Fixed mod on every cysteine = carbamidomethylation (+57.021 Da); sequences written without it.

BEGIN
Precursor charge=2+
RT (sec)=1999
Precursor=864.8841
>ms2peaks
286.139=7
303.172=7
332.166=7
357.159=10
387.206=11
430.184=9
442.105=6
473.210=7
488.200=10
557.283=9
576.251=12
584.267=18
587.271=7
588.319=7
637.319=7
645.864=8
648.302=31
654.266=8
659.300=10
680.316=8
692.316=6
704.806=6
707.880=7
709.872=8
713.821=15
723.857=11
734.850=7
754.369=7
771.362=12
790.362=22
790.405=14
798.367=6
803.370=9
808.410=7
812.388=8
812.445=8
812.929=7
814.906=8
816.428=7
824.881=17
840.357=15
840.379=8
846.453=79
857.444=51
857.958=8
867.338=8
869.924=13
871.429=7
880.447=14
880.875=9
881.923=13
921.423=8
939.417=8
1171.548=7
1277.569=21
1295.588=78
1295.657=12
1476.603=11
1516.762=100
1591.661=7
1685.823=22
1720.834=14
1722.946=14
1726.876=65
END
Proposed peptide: MGGTTQYTVNNQMVNA (fairly high)
PTMs: none; Theoretical neutral mass: 1727.7607 Da; Mass error: -4.1 ppm; Explained intensity: 20%; Cleavage: one end was not made by the enzyme
Assigned peaks:
m/z 286.139: y3-NH3
m/z 303.172: y3
m/z 430.184: b5-H2O
m/z 576.251: b6
m/z 659.300: y6-NH3
m/z 790.362: y7
m/z 840.357: b8
m/z 921.423: b9-H2O
m/z 939.417: b9
m/z 1277.569: b12-H2O
m/z 1295.588: b12

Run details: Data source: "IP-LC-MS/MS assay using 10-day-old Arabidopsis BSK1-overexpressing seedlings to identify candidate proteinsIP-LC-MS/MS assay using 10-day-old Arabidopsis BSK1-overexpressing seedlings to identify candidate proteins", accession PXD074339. Sample species: Arabidopsis thaliana. Experimental condition: material: seedlings; time: 10 days; extract: anti-GFP immunoprecipitation. Proteins were cut into peptides with trypsin. Mass spectrometer: timsTOF Pro. Fragmentation method: CID.